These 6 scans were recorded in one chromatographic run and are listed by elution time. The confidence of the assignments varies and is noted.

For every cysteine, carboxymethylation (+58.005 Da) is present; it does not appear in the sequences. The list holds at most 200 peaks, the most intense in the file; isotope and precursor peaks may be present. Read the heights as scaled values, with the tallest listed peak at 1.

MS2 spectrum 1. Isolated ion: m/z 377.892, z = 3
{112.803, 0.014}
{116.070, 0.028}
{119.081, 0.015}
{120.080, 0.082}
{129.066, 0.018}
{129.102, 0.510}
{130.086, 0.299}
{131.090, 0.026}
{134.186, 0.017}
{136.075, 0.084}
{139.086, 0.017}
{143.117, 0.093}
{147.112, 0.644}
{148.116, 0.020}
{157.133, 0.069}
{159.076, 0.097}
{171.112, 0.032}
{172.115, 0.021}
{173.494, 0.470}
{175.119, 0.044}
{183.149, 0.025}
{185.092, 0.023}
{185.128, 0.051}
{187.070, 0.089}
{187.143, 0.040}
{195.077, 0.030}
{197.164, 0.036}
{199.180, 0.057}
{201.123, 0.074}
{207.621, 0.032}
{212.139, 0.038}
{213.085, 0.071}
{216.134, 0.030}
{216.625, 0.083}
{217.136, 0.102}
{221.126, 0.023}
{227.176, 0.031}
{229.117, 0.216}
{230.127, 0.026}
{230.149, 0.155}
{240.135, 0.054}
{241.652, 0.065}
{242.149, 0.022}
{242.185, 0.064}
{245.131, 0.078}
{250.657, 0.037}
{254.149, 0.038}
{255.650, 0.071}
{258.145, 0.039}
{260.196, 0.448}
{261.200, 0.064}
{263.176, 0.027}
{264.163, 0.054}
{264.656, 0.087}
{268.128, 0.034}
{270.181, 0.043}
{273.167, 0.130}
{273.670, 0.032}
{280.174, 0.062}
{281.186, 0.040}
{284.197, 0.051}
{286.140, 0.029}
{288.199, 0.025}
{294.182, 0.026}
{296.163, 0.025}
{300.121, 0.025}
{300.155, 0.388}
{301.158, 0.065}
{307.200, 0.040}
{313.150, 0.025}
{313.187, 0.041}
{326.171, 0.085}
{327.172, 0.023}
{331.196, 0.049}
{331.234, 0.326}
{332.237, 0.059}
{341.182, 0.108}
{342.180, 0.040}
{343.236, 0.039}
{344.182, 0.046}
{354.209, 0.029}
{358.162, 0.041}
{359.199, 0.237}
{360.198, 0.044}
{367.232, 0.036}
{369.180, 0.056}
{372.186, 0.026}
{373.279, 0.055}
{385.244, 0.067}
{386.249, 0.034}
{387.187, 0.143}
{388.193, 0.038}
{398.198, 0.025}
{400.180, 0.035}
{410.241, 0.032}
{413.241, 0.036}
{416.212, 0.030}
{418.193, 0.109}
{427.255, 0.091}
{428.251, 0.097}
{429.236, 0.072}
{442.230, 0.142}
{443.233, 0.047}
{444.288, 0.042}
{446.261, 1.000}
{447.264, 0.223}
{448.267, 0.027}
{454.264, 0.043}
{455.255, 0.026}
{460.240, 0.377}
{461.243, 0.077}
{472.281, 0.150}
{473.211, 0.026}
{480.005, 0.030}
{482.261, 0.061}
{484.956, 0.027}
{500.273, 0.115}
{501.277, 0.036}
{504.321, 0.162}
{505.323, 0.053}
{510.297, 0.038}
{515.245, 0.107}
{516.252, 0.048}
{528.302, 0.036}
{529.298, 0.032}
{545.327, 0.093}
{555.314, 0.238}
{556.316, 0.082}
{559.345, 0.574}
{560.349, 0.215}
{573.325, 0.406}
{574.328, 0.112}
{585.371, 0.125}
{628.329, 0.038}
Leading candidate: TKETLLDAIK (confident)
Matched intensity: 62%
Backbone bonds with an ion: 7 of 9
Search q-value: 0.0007
Order not shown by the fragments: T1-K2, E3-T4
Peak labels: 147.112 = y1, 260.196 = y2, 331.234 = y3, 446.261 = y4, 559.345 = y5, 280.174 = y5^2, 230.149 = b2, 460.240 = b4, 573.325 = b5, 129.102 = y1-H2O, 130.086 = y1-NH3, 242.185 = y2-H2O, 428.251 = y4-H2O, 429.236 = y4-NH3, 212.139 = b2-H2O, 341.182 = b3-H2O, 442.230 = b4-H2O, 555.314 = b5-H2O, 331.196 = a3, 545.327 = a5, 157.133 = int(AI-CO), 159.076 = int(DA-CO), 185.128 = int(AI), 187.070 = int(DA), 199.180 = int(LL-CO), 201.123 = int(LD-CO), 227.176 = int(LL), 229.117 = int(LD), 240.135 = int(KE-H2O), 258.145 = int(KE), 300.155 = int(LDA), 326.171 = int(ETL-H2O), 344.182 = int(ETL), 413.241 = int(LLDA), 131.090 = y1-NH3 M+1, 148.116 = y1 M+1, 261.200 = y2 M+1, 301.158 = int(LDA) M+1, 327.172 = int(ETL-H2O) M+1, 332.237 = y3 M+1, 443.233 = b4-H2O M+1, 447.264 = y4 M+1, 448.267 = y4 M+2, 461.243 = b4 M+1, 556.316 = b5-H2O M+1, 560.349 = y5 M+1, 574.328 = b5 M+1

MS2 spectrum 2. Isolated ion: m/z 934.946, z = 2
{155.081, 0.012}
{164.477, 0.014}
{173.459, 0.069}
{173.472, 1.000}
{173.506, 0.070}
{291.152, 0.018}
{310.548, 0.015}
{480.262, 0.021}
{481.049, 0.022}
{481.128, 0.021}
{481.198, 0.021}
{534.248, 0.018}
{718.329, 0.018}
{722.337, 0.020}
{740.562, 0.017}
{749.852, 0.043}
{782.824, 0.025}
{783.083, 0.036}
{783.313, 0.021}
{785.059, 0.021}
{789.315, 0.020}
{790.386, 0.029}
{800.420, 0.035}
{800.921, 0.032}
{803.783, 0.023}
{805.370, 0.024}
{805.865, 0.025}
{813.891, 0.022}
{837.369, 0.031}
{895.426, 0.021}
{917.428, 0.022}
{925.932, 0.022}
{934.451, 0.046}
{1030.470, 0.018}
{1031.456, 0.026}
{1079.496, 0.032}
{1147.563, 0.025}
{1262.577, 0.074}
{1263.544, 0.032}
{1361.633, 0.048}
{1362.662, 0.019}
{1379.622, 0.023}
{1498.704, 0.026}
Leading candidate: LEQHVDDLEGSLEQEK (probable)
Matched intensity: 19%
Backbone bonds with an ion: 7 of 15
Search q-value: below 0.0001
Order not shown by the fragments: L1-E2, L8-E9, G10-K16
Peak labels: 790.386 = y7, 1147.563 = y10, 1262.577 = y11, 1361.633 = y12, 1498.704 = y13, 749.852 = y13^2, 813.891 = y14^2, 722.337 = b6, 837.369 = b7, 1079.496 = b9, 805.370 = y14-NH3^2, 925.932 = p-H2O^2, 805.865 = y14-NH3^2 M+1

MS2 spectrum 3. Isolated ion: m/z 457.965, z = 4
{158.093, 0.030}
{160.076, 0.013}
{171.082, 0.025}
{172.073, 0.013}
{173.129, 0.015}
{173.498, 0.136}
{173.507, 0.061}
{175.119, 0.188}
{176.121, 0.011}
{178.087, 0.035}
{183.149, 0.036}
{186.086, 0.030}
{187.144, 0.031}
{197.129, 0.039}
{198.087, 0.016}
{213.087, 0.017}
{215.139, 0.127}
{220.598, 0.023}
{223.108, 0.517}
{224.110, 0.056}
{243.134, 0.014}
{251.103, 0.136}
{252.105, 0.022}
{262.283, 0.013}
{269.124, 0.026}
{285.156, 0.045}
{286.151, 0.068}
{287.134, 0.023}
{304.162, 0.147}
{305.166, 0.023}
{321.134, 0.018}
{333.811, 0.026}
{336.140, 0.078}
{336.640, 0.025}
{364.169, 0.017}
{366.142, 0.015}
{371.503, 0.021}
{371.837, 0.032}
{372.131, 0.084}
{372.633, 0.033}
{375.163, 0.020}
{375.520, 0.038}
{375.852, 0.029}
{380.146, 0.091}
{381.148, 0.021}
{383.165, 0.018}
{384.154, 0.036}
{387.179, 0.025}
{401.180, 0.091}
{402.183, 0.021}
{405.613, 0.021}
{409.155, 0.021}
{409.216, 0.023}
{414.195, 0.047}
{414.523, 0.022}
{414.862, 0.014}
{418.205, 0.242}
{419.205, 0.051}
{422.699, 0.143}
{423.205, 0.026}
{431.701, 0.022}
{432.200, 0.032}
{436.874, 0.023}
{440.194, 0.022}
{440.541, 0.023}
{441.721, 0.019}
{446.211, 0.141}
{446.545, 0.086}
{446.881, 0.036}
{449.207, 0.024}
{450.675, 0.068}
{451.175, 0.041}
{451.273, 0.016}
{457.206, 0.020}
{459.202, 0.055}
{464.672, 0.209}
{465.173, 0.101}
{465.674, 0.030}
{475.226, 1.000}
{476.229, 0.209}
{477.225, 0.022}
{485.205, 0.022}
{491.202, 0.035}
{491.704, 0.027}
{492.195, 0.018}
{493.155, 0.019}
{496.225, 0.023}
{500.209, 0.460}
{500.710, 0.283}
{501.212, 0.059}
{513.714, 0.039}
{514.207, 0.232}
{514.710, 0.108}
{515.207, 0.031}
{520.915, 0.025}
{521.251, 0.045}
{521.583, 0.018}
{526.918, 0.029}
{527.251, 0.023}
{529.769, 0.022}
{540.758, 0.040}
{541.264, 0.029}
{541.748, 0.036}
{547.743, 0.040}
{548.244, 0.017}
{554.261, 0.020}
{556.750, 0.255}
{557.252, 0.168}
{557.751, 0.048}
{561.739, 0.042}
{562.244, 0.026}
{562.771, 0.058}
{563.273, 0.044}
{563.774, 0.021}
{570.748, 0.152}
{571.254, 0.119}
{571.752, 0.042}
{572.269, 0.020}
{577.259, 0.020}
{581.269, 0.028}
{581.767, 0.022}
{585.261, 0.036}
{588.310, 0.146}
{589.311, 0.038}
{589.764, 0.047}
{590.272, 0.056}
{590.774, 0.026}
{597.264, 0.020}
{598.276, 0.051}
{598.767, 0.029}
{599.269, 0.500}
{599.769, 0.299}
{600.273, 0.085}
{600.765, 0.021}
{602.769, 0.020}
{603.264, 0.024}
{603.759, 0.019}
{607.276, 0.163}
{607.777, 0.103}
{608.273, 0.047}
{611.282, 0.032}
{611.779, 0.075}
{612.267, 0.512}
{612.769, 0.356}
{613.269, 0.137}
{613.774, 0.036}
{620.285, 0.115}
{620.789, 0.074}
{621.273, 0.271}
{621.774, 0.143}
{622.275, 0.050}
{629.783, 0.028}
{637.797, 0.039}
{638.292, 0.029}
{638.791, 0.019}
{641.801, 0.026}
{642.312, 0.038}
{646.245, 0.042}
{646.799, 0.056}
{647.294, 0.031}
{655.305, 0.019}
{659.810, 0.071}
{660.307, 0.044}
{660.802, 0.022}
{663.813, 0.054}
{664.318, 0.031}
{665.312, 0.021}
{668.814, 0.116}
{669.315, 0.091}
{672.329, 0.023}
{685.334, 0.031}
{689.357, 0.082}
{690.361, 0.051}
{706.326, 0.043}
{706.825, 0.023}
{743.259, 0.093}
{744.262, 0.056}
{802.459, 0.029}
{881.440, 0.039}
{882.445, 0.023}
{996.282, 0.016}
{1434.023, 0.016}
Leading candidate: GNLEPEEPCVPATATSR (possible)
Peak labels: 175.119 = y1, 659.810 = y12^2, 172.073 = b2, 285.156 = b3, 414.195 = b4, 158.093 = y1-NH3, 588.310 = y6-H2O, 176.121 = y1 M+1, 589.311 = y6-H2O M+1, 660.307 = y12^2 M+1

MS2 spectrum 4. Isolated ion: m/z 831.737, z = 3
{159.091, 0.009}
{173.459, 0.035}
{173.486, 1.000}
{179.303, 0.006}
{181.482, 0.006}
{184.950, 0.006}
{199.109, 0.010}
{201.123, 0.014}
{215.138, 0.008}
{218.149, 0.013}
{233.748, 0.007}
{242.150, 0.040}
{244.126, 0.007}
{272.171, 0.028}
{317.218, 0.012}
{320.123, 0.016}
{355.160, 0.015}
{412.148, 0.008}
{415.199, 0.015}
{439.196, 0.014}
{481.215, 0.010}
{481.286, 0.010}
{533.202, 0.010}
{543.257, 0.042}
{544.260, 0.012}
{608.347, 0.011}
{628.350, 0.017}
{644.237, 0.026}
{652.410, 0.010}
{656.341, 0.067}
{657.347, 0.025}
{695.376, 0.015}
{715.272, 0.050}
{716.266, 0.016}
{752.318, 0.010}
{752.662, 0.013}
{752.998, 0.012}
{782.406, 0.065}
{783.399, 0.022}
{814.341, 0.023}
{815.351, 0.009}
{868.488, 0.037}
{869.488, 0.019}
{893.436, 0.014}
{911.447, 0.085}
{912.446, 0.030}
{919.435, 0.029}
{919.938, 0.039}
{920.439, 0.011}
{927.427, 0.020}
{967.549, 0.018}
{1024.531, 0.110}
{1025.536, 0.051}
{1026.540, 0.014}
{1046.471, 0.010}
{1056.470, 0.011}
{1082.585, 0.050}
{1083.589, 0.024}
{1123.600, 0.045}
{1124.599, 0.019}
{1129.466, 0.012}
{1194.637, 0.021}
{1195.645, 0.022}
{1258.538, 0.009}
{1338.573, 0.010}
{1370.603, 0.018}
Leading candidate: LQWDIPEQCQAVIESSYQVAK (confident)
Matched intensity: 38%
Backbone bonds with an ion: 12 of 20
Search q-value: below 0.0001
Order not shown by the fragments: L1-Q2, W3-D4, P6-Q10, Y17-Q18, A20-K21
Peak labels: 218.149 = y2, 317.218 = y3, 608.347 = y5, 695.376 = y6, 782.406 = y7, 911.447 = y8, 1024.531 = y9, 1123.600 = y10, 1194.637 = y11, 919.435 = y16^2, 242.150 = b2, 543.257 = b4, 656.341 = b5, 1370.603 = b11, 201.123 = y2-NH3, 893.436 = y8-H2O, 355.160 = int(PEQ), 415.199 = int(WDI), 644.237 = int(PEQCQ), 715.272 = int(PEQCQA), 159.091 = imm W, 544.260 = b4 M+1, 657.347 = b5 M+1, 912.446 = y8 M+1, 919.938 = y16^2 M+1, 920.439 = y16^2 M+2, 1025.536 = y9 M+1, 1026.540 = y9 M+2, 1124.599 = y10 M+1, 1195.645 = y11 M+1

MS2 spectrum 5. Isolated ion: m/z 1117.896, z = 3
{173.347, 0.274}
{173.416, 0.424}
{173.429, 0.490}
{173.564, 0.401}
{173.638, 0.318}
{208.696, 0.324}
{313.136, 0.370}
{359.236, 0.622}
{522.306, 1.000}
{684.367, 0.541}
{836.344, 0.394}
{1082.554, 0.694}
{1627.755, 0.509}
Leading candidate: AALSAGNVSPETIDSVIVGNVM[+15.9949]QSSSDAIYLAR (possible)
Peak labels: 359.236 = y3, 522.306 = y4, 1082.554 = y10, 1627.755 = y15, 684.367 = b8

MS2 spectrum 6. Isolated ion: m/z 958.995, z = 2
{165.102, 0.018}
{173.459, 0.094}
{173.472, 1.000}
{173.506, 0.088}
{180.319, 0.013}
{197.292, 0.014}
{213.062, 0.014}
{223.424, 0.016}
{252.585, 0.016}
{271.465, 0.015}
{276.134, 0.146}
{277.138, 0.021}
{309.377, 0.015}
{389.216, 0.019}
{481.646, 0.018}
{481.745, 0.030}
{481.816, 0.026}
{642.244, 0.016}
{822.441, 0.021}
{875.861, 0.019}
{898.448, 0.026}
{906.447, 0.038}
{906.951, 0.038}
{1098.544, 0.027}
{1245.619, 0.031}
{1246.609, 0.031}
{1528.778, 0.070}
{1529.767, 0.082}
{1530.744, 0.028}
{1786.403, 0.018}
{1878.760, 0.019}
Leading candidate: FQIPSVFTVCVSYLQK (probable)
Matched intensity: 17%
Backbone bonds with an ion: 5 of 15
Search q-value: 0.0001
Order not shown by the fragments: F1-Q2, P4-V6, T8-V9, C10-K16
Peak labels: 898.448 = y7, 1098.544 = y9, 1245.619 = y10, 1528.778 = y13, 276.134 = b2, 389.216 = b3, 277.138 = b2 M+1

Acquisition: The analysed material came from Sus scrofa. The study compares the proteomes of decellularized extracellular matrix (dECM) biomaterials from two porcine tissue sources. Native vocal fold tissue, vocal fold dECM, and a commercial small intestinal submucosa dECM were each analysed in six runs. Conditions of this sample: material: vocal fold; treatment: decellularized. The protease used was trypsin. Analysis was carried out on Orbitrap Fusion.